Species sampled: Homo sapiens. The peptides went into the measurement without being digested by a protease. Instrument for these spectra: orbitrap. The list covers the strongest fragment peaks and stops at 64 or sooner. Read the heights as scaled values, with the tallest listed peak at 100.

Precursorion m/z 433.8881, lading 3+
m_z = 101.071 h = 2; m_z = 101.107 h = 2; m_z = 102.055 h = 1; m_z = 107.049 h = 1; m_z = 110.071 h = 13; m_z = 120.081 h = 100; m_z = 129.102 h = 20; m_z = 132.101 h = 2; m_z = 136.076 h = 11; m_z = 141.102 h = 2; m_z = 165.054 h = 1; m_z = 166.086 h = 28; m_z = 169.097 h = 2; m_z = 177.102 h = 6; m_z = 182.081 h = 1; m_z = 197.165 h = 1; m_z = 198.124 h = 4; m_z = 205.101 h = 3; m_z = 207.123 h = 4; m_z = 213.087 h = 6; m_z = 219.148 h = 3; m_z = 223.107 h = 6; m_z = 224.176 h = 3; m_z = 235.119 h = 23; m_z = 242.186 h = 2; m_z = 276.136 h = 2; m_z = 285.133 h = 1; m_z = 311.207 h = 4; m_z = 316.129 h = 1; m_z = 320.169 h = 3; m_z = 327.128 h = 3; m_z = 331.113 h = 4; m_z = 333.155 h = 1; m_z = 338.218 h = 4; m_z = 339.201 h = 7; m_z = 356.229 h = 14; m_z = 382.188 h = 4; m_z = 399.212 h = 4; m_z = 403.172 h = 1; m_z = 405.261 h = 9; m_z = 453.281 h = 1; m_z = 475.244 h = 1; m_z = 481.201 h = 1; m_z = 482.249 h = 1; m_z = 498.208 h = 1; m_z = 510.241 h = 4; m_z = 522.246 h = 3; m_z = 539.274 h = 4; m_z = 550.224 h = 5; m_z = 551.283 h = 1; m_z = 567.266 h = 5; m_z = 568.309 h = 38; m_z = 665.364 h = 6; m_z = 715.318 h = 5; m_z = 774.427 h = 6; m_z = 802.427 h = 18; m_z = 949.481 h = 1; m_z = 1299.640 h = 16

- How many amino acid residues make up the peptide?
  A total of 11 residues.

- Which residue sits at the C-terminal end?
  Phenylalanine, symbol F.

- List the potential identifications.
  KLNPDPHFQGF, probability 0.99

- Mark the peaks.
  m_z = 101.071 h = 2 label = immonium Q; m_z = 101.107 h = 2 label = a1; m_z = 102.055 h = 1 label = unassigned; m_z = 107.049 h = 1 label = unassigned; m_z = 110.071 h = 13 label = immonium H; m_z = 120.081 h = 100 label = immonium F; m_z = 129.102 h = 20 label = unassigned; m_z = 132.101 h = 2 label = unassigned; m_z = 136.076 h = 11 label = unassigned; m_z = 141.102 h = 2 label = unassigned; m_z = 165.054 h = 1 label = unassigned; m_z = 166.086 h = 28 label = y1; m_z = 169.097 h = 2 label = unassigned; m_z = 177.102 h = 6 label = unassigned; m_z = 182.081 h = 1 label = unassigned; m_z = 197.165 h = 1 label = unassigned; m_z = 198.124 h = 4 label = unassigned; m_z = 205.101 h = 3 label = unassigned; m_z = 207.123 h = 4 label = internal PH-28; m_z = 213.087 h = 6 label = internal PD; m_z = 219.148 h = 3 label = unassigned; m_z = 223.107 h = 6 label = y2; m_z = 224.176 h = 3 label = b2-18; m_z = 235.119 h = 23 label = internal PH; m_z = 242.186 h = 2 label = b2; m_z = 276.136 h = 2 label = internal FQ; m_z = 285.133 h = 1 label = internal HF; m_z = 311.207 h = 4 label = unassigned; m_z = 316.129 h = 1 label = unassigned; m_z = 320.169 h = 3 label = unassigned; m_z = 327.128 h = 3 label = internal NPD; m_z = 331.113 h = 4 label = unassigned; m_z = 333.155 h = 1 label = y3-18; m_z = 338.218 h = 4 label = b3-18; m_z = 339.201 h = 7 label = b3-17; m_z = 356.229 h = 14 label = b3; m_z = 382.188 h = 4 label = internal PHF; m_z = 399.212 h = 4 label = unassigned; m_z = 403.172 h = 1 label = unassigned; m_z = 405.261 h = 9 label = unassigned; m_z = 453.281 h = 1 label = b4; m_z = 475.244 h = 1 label = b8^2; m_z = 481.201 h = 1 label = y4-17; m_z = 482.249 h = 1 label = unassigned; m_z = 498.208 h = 1 label = unassigned; m_z = 510.241 h = 4 label = internal PHFQ; m_z = 522.246 h = 3 label = unassigned; m_z = 539.274 h = 4 label = b9^2; m_z = 550.224 h = 5 label = unassigned; m_z = 551.283 h = 1 label = b5-17; m_z = 567.266 h = 5 label = internal PHFQG; m_z = 568.309 h = 38 label = b5; m_z = 665.364 h = 6 label = b6; m_z = 715.318 h = 5 label = y6-17; m_z = 774.427 h = 6 label = a7; m_z = 802.427 h = 18 label = b7; m_z = 949.481 h = 1 label = b8; m_z = 1299.640 h = 16 label = parent

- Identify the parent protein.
  Holliday junction recognition protein (HJURP, Q8NCD3), residues 626 to 636.

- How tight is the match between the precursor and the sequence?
  By calculation the m/z is 433.8875, which means an error of +1.3 ppm.

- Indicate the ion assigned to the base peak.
  m/z 120.081, ion immonium F, the immonium ion of phenylalanine.